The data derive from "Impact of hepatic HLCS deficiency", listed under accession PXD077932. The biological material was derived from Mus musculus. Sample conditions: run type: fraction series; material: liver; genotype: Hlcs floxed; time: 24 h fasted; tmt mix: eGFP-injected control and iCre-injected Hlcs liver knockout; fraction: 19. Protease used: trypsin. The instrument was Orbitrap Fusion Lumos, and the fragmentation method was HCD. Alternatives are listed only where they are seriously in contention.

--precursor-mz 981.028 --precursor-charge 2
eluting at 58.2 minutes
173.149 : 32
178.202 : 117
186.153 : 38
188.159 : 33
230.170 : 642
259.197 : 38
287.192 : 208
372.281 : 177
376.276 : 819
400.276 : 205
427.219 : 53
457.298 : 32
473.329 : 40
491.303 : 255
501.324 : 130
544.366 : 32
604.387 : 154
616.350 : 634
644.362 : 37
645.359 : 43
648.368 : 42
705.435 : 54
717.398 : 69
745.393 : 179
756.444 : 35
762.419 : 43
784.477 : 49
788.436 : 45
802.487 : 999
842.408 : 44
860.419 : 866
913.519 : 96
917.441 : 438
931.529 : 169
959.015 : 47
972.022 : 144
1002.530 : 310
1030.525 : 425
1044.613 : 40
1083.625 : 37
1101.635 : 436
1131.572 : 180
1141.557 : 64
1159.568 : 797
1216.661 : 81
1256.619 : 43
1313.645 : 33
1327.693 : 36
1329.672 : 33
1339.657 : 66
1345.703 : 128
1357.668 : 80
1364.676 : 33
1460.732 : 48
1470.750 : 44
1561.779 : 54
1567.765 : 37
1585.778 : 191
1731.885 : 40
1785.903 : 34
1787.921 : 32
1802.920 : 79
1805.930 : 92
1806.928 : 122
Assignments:
* 376.276 = y1 +K[+229.1629]
* 491.303 = y2 +D
* 604.387 = y3 +I
* 705.435 = y4 +T
* 802.487 = y5 +P
* 931.529 = y6 +E
* 1044.613 = y7 +L
* 1101.635 = y8 +G
* 1216.661 = y9 +D
* 1345.703 = y10 +E
* 1460.732 = y11 +D
* 1561.779 = y12 +T
* 287.192 = b1 +[+229.1629]-G
* 400.276 = b2 +L
* 501.324 = b3 +T
* 616.350 = b4 +D
* 745.393 = b5 +E
* 860.419 = b6 +D
* 917.441 = b7 +G
* 1030.525 = b8 +L
* 1159.568 = b9 +E
* 1256.619 = b10 +P
* 1357.668 = b11 +T
* 1470.750 = b12 +I
* 1585.778 = b13 +D
* 784.477 = y5-H2O
* 913.519 = y6-H2O
* 1083.625 = y8-H2O
* 1327.693 = y10-H2O
* 842.408 = b6-H2O
* 1141.557 = b9-H2O
* 1339.657 = b11-H2O
* 1567.765 = b13-H2O
* 259.197 = a1
* 372.281 = a2
* 473.329 = a3
* 717.398 = a5
* 1002.530 = a8
* 1131.572 = a9
* 1329.672 = a11
* 972.022 = p-H2O²⁺
* 427.219 = internal PTID
* 230.170 = intact tag
ID: [+229.1629]-GLTDEDGLEPTIDK[+229.1629]
Match probability: 99%
Mods: a TMT 6/10/11-plex tag on the N-terminus and a TMT 6/10/11-plex tag on K14
Matched intensity: 90%
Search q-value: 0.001
Protein: Inter-alpha-trypsin inhibitor heavy chain H1 (Itih1, Q61702)
Location: 610-623
Order taken from the database: none